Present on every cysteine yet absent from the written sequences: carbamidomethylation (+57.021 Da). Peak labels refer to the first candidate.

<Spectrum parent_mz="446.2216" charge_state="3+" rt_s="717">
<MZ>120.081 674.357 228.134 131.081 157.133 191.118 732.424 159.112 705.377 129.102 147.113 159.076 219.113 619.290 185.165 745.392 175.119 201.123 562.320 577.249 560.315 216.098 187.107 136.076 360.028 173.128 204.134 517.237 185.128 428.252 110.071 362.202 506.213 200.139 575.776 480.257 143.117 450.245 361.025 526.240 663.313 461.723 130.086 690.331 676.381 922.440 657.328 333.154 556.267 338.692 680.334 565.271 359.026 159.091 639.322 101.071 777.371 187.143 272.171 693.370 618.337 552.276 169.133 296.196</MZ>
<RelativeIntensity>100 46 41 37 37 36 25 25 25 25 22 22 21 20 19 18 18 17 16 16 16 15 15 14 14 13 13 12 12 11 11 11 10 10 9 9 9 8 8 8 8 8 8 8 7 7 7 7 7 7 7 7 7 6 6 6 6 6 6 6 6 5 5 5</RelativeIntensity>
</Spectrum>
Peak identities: 120.081: imm F | 159.112: a2 | 619.290: y10++ | 175.119: y1 | 187.107: b2 | 517.237: y8-H2O++ | 575.776: y9++ | 450.245: y3 | 526.240: y8++ | 461.723: y7++ | 922.440: y7 | 565.271: y4 | 101.071: imm Q | 693.370: y5
Top candidate: VSVENDKDFQR
How sure: 0.99
Modifications: none
Precursor error: +0.8 ppm

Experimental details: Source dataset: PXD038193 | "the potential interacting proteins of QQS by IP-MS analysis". The sample originates from Arabidopsis thaliana. Conditions of this sample: material: anthers; time: flower stage 12-15; genotype: wild type; extract: anti-FLAG immunoprecipitation. Proteolytic enzyme: trypsin. Instrument: LTQ (fragmentation by HCD).